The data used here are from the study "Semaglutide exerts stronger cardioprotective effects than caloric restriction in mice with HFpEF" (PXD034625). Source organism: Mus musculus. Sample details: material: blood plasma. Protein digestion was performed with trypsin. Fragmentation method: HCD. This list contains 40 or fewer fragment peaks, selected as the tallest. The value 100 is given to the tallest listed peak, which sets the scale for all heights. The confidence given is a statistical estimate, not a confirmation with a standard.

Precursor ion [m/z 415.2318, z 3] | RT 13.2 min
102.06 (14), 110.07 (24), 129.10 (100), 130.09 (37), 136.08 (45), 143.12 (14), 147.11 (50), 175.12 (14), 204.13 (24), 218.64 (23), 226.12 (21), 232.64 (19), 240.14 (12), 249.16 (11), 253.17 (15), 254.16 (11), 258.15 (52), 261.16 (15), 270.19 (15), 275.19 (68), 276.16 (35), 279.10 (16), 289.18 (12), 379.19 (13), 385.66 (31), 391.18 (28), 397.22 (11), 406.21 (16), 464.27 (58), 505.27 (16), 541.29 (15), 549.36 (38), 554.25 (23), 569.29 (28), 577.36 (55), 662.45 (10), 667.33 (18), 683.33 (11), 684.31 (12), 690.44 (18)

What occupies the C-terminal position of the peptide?
Lysine, written K.

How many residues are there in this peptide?
A total of 10 residues.

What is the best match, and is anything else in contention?
IRHGILYDEK 99%

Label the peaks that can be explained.
immonium E at 102.06, immonium H at 110.07, y1-H2O at 129.10, y1-NH3 at 130.09, immonium Y at 136.08, y1 at 147.11, b3++ at 204.13, b4++ at 232.64, b2-NH3 at 253.17, y2-H2O at 258.15, b2 at 270.19, y2 at 276.16, int. YD at 279.10, b5++ at 289.18, y3 at 391.18, b4 at 464.27, a5 at 549.36, y4 at 554.25, b5 at 577.36, a6 at 662.45, y5 at 667.33, b6 at 690.44

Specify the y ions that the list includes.
y1, y2, y3, y4 and y5.

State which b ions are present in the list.
b2, b3, b4, b5 and b6.

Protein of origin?
Complement factor H-related 1 (Cfhr1, Q61406), residues 33 to 42.